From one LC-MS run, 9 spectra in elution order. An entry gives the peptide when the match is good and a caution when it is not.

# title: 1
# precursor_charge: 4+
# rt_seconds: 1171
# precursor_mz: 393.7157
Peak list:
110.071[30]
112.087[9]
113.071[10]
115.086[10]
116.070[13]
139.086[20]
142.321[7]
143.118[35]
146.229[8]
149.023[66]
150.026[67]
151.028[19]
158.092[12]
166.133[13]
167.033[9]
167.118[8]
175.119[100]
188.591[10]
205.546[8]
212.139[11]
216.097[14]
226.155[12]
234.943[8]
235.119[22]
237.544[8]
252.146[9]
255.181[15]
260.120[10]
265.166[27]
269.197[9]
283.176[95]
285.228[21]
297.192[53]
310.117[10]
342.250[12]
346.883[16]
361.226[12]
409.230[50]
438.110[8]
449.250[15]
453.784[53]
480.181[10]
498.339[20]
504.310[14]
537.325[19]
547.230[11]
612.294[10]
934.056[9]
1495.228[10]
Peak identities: nothing assigned
Leading candidate: unidentified

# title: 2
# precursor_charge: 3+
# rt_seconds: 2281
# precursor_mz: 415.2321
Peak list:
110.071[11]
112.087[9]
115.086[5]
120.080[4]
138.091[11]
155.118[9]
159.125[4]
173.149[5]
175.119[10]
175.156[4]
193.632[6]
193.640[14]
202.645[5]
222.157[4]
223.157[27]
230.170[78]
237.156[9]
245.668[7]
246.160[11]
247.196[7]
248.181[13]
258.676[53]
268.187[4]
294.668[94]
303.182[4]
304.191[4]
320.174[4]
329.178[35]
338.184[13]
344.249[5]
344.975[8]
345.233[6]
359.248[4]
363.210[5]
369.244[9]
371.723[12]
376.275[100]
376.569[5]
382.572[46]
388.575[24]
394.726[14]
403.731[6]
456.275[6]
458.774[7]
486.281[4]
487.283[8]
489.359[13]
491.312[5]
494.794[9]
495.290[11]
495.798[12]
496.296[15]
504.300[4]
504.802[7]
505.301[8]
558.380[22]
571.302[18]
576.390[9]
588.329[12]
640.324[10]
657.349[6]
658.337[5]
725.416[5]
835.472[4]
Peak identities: nothing assigned
Leading candidate: none found

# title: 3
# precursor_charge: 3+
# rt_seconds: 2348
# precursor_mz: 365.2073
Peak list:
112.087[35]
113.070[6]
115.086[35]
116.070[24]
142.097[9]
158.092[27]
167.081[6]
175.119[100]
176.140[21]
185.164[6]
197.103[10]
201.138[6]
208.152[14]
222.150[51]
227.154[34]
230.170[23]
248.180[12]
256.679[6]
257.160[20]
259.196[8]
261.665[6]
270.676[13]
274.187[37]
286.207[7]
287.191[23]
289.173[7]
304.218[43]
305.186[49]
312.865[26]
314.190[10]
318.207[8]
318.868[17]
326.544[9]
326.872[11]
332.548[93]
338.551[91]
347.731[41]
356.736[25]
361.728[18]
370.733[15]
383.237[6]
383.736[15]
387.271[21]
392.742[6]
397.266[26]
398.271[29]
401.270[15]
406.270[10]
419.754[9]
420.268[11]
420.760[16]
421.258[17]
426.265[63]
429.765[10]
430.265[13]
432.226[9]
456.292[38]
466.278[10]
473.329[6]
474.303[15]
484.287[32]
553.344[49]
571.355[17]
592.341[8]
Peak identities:
y1: 175.119
y2: 274.187
y3: 387.271
b1: 287.191
b2++: 222.150
b3++: 270.676
y1-NH3: 158.092
y2-NH3: 257.160
y4-H3PO4: 456.292
y5-H3PO4: 553.344
b2-NH3: 426.265
b4-H3PO4++: 305.186
b5-H3PO4++: 361.728
a1: 259.196
p-H3PO4+++: 332.548
imm. R-NH3: 112.087
tag ion: 230.170
Leading candidate: [+229.1629]-GRPS[+79.9663]LVR
How sure: 90%
Next best: nothing close
Error: -0.7 ppm; Bonds covered: 6 of 6; Protein match: Dapper homolog 2 (DACT2, Q5SW24); Protein positions: 646-652

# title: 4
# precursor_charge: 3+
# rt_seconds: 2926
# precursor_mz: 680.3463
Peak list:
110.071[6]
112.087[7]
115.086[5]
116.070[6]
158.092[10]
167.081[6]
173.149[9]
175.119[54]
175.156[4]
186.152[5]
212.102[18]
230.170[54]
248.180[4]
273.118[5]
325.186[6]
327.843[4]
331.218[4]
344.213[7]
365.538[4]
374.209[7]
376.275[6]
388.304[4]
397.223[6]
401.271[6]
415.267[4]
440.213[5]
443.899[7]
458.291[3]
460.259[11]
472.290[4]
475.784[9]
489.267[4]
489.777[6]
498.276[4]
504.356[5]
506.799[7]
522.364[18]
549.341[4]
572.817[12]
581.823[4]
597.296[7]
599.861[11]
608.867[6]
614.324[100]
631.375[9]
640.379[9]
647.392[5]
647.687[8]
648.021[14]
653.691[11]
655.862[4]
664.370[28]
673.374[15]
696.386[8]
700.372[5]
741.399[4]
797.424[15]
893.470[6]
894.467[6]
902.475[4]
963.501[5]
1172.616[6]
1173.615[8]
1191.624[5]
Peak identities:
y1: 175.119
y4: 374.209
y8: 700.372
y9: 797.424
b1: 331.218
b2: 460.259
b7++: 489.777
y1-NH3: 158.092
y11-H3PO4: 963.501
y16-H3PO4++: 741.399
b4-NH3: 696.386
b5-NH3++: 397.223
b9-H3PO4++: 572.817
p-H3PO4+++: 647.687
imm. R-NH3: 112.087
tag ion: 230.170
p-H3PO4+++ iso1: 648.021
Leading candidate: [+229.1629]-TEPRPPAPS[+79.9663]PPSAAAGAR
How sure: 90%
Next best: nothing close
Error: -1.4 ppm; Bonds covered: 7 of 17; Protein match: SCRIB overlapping open reading frame protein (SCRIB, C0HLS1); Protein positions: 3-20

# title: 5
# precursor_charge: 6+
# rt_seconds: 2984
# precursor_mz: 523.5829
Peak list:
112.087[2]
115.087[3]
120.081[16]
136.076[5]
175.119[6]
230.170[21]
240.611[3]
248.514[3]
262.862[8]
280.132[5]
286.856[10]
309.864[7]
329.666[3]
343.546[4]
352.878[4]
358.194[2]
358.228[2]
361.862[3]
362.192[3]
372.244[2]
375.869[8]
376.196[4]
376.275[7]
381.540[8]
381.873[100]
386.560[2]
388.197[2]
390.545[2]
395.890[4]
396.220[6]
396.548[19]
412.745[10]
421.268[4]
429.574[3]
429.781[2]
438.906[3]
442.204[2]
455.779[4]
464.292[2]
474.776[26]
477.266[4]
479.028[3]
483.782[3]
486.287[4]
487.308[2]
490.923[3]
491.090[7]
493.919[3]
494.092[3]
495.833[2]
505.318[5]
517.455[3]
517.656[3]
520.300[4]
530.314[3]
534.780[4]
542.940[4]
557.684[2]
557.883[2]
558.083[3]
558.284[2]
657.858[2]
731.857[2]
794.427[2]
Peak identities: nothing assigned
Leading candidate: not identified

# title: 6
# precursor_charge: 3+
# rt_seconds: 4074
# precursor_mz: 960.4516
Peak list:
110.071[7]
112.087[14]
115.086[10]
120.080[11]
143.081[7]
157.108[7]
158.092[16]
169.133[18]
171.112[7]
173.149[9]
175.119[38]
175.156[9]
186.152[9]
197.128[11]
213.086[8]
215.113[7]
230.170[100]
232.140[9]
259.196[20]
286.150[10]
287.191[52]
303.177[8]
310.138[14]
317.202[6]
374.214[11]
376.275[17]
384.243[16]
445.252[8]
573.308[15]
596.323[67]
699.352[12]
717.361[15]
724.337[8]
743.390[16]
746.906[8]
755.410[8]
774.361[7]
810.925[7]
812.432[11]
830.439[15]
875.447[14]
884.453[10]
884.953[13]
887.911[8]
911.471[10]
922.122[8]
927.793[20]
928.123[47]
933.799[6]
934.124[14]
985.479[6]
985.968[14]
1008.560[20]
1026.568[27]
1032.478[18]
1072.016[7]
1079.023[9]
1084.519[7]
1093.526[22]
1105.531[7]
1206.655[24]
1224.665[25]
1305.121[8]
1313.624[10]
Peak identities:
y1: 175.119
y2: 232.140
y3: 303.177
y4: 374.214
y5: 445.252
y7: 573.308
y9: 717.361
y10: 830.439
y12: 1026.568
y14: 1224.665
y16++: 755.410
y18++: 884.453
y20++: 985.479
b1: 287.191
b2: 384.243
b4: 596.323
b5: 743.390
y1-H2O: 157.108
y1-NH3: 158.092
y2-NH3: 215.113
y3-NH3: 286.150
y9-H2O: 699.352
y10-H2O: 812.432
y12-H2O: 1008.560
y14-H2O: 1206.655
y17-H2O++: 810.925
y18-H2O++: 875.447
y22-H3PO4++: 1093.526
a1: 259.196
p-H3PO4+++: 927.793
int(AA-CO): 115.086
int(AA): 143.081
int(PV-CO): 169.133
int(LG): 171.112
int(PV): 197.128
int(PD): 213.086
int(PPD): 310.138
imm. R-NH3: 112.087
imm. F: 120.080
tag ion: 230.170
y18++ iso1: 884.953
p-H3PO4+++ iso1: 928.123
Leading candidate: [+229.1629]-GPPDFS[+79.9663]SDEEREPTPVLGSGAAAAGR
How sure: 60%
Next best: [+229.1629]-GPPDFSSDEEREPT[+79.9663]PVLGSGAAAAGR - 30%; [+229.1629]-GPPDFSS[+79.9663]DEEREPTPVLGSGAAAAGR - 5%
Too few site-determining ions to place the modification firmly.
Protein match: Lamina-associated polypeptide 2, isoform alpha (TMPO, P42166); Protein positions: 61-86

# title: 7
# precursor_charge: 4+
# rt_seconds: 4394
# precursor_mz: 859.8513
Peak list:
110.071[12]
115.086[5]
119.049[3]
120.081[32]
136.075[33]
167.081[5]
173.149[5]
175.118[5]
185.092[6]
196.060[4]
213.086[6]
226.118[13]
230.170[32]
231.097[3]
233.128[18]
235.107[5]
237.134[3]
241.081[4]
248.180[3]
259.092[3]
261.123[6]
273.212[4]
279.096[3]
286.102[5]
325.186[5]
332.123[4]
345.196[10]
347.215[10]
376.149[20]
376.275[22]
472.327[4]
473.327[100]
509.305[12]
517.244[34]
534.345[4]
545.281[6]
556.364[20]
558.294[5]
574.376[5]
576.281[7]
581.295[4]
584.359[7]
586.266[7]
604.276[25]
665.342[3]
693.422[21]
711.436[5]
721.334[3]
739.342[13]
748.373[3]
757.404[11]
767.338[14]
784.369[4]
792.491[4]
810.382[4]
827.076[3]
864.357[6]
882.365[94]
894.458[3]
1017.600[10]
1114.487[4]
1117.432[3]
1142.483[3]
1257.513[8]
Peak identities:
y1: 376.275
y2: 473.327
y7++: 558.294
b1: 345.196
b3: 517.244
b4: 604.276
b5: 767.338
b6: 882.365
b8: 1142.483
b9: 1257.513
y3-H3PO4: 556.364
y4-H3PO4: 693.422
y4-H3PO4++: 347.215
y5-H3PO4: 792.491
y7-H3PO4: 1017.600
y7-H3PO4++: 509.305
b4-H2O: 586.266
b6-H2O: 864.357
a4: 576.281
a5: 739.342
a8: 1114.487
int(DP-CO): 185.092
int(DP): 213.086
int(PQ): 226.118
int(TE): 231.097
int(PY-CO): 233.128
int(VH): 237.134
int(EE-H2O): 241.081
int(EE): 259.092
int(PY): 261.123
int(YD): 279.096
int(PQV): 325.186
int(YDP): 376.149
imm. H: 110.071
imm. F: 120.081
imm. Y: 136.075
tag ion: 230.170
Leading candidate: [+229.1629]-DGDSYDPYDFS[+79.9663]DTEEEM[+15.9949]PQVHT[+79.9663]PK[+229.1629]
How sure: 55%
Next best: [+229.1629]-DGDSYDPYDFSDT[+79.9663]EEEM[+15.9949]PQVHT[+79.9663]PK[+229.1629] - 40%
Too few site-determining ions to place the modification firmly.
Protein match: DNA replication licensing factor MCM3 (MCM3, P25205); Protein positions: 701-724

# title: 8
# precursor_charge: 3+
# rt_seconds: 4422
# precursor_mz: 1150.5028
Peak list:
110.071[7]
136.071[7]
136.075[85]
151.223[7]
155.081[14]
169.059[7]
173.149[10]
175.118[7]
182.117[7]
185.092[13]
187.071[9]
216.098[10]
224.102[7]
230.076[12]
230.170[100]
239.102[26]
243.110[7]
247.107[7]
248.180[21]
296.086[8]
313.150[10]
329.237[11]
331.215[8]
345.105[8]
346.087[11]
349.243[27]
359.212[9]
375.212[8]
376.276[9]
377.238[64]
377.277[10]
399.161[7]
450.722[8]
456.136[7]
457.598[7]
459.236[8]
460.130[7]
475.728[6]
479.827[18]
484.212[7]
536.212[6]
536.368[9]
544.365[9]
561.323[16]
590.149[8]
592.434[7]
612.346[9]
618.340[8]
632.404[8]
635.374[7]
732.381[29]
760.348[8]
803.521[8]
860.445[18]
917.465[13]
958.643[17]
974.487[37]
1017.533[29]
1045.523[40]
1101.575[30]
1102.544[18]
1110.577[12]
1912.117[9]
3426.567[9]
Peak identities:
y2: 239.102
b1: 377.238
b3: 561.323
b4: 618.340
b5: 732.381
b6: 860.445
b7: 917.465
b8: 974.487
b9: 1045.523
b10: 1102.544
a1: 349.243
a9: 1017.533
int(GGT): 216.098
int(QGG): 243.110
int(PSQ): 313.150
int(DND): 345.105
int(DDD): 346.087
int(DNDD): 460.130
int(PSGNQ): 484.212
imm. Y: 136.075
tag ion: 230.170
Leading candidate: [+229.1629]-FPSGNQGGAGPSQGSGGGTGGSVYTEDNDDDLYG
How sure: 90%
Next best: nothing close
Error: +2.9 ppm; Bonds covered: 10 of 33; Protein match: Transitional endoplasmic reticulum ATPase (VCP, P55072); Protein positions: 773-806

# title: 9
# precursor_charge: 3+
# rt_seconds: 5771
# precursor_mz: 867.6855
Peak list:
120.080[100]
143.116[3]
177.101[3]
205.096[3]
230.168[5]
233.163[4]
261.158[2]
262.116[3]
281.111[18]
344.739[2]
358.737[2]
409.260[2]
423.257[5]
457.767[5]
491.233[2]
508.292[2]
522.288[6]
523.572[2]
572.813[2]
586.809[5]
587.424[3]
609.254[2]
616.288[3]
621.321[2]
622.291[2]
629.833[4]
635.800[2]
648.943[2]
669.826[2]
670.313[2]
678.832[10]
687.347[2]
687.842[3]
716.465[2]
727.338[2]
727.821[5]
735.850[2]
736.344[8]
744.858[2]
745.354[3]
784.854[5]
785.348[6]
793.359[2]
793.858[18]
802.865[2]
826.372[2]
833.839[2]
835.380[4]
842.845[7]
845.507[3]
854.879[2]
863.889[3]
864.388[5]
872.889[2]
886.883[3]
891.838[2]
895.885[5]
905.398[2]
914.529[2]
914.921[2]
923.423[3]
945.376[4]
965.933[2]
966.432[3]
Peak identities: nothing assigned
Leading candidate: not identified

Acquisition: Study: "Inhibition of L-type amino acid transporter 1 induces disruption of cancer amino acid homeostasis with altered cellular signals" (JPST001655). The sample is from Homo sapiens. Recorded for this sample: material: biliary tract cancer cells; strain: KKU-100; time: 15 min; extract: Fe(III)-IMAC phosphopeptide enrichment. Enzymatic digestion was performed using trypsin. MS instrument: Q Exactive.